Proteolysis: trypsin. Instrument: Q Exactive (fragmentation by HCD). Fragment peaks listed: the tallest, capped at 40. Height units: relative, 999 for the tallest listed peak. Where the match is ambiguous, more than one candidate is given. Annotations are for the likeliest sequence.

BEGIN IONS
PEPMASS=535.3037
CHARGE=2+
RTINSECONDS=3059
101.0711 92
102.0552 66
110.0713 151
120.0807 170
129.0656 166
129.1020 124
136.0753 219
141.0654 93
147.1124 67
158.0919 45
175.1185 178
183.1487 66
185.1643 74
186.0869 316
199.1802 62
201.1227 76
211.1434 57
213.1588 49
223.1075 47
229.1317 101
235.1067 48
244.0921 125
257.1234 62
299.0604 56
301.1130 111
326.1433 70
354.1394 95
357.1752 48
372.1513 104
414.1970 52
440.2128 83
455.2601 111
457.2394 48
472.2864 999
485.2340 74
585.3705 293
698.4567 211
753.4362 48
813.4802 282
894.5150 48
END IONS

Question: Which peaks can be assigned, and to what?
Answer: y1 +R = 175.1185 | y4 +PLS = 472.2864 | y5 +I = 585.3705 | y6 +L = 698.4567 | y7 +D = 813.4802 | b2 +AG = 129.0656 | b3 +G = 186.0869 | b4 +A = 257.1234 | b5 +D = 372.1513 | b6 +L = 485.2340 | y4-NH3 = 455.2601 | b5-H2O = 354.1394 | a2 = 101.0711 | a3 = 158.0919 | a6 = 457.2394 | int(IP-CO) = 183.1487 | int(LS) = 201.1227 | int(IP) = 211.1434 | int(GAD) = 244.0921 | int(GGAD) = 301.1130 | int(GADL) = 357.1752

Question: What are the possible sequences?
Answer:
  AGGADLIPLSR [99%]